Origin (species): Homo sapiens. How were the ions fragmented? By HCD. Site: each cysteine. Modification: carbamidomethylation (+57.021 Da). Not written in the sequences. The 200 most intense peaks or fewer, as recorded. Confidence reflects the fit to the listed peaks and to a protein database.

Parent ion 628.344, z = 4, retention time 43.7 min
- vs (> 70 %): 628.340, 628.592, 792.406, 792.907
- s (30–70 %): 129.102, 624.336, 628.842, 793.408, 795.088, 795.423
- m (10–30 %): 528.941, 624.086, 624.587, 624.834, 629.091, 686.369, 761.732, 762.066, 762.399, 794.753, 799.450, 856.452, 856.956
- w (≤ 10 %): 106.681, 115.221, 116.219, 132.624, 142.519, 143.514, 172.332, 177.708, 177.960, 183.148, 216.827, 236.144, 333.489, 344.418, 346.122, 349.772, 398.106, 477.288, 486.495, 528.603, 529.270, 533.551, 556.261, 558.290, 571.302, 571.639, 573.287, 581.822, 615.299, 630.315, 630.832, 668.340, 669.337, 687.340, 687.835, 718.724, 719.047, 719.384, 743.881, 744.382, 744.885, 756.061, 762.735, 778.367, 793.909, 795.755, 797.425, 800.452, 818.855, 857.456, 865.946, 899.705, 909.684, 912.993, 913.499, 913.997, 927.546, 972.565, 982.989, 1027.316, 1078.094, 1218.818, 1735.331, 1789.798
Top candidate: KVESELIKPINPRLDGCIRSW 0.99
Modified residues: only the fixed ones; Backbone bonds with an ion: 11 of 20; From protein: Vitamin K-dependent protein S (PROS1, P07225); Protein positions: 433-453; Precursor neutral mass: 2509.347 Da
Peak assignments:
346.122 internal ESE
528.603 y13 3+
528.941 y13 3+ 13C
556.261 b5-NH3
571.302 y14 3+
571.639 y14 3+ 13C
573.287 b5
624.086 precursor-NH3 4+
624.336 precursor-NH3 4+ 13C
624.587 precursor-NH3 4+ 13C2
624.834 precursor-NH3 4+ 13C3
628.340 precursor 4+
628.592 precursor 4+ 13C
628.842 precursor 4+ 13C2
629.091 precursor 4+ 13C3
630.315 y10 2+
669.337 b6-NH3
686.369 b6
687.340 y11 2+
718.724 y18 3+
743.881 y12 2+
744.382 y12 2+ 13C
744.885 y12 2+ 13C2
761.732 y19 3+
762.066 y19 3+ 13C
762.399 y19 3+ 13C2
762.735 y19 3+ 13C3
778.367 y6
792.406 y13 2+
792.907 y13 2+ 13C
793.408 y13 2+ 13C2
793.909 y13 2+ 13C3
794.753 y20 3+
795.088 y20 3+ 13C
795.423 y20 3+ 13C2
795.755 y20 3+ 13C3
799.450 b7
800.452 b7 13C
856.452 y14 2+
856.956 y14 2+ 13C
857.456 y14 2+ 13C2
912.993 y15 2+
913.499 y15 2+ 13C
913.997 y15 2+ 13C2
927.546 b8